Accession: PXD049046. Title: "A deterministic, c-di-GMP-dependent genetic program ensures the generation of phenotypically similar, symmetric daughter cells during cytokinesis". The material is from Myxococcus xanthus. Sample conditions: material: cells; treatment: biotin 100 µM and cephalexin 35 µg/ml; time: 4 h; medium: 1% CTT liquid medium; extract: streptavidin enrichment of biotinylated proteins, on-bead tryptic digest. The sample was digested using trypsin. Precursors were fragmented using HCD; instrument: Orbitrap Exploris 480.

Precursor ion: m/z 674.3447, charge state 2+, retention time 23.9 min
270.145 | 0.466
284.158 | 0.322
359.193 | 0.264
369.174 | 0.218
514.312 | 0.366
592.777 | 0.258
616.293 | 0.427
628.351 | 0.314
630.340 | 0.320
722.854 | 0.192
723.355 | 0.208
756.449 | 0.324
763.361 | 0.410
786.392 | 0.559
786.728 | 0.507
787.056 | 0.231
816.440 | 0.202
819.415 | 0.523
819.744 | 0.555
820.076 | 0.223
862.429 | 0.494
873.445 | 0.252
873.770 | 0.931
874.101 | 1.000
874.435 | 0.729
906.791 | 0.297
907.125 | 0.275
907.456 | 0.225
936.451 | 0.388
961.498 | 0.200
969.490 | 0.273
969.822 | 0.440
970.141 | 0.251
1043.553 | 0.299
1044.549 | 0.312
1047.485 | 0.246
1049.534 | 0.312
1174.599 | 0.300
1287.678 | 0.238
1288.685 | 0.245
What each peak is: 369.174 (b4-H2O), 616.293 (y6), 763.361 (y7), 862.429 (y8), 961.498 (y9), 1044.549 (y10-H2O)
Assignment: DIGTVVFPDADAK (high)
Chemical formula: C60H94N14O21 | Error: +2.3 ppm | Matched intensity: 14% | Bonds covered: 4 of 12 | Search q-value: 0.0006 | From protein: Cytidylate kinase (cmk, A0AAE6G131) | Protein positions: 134-146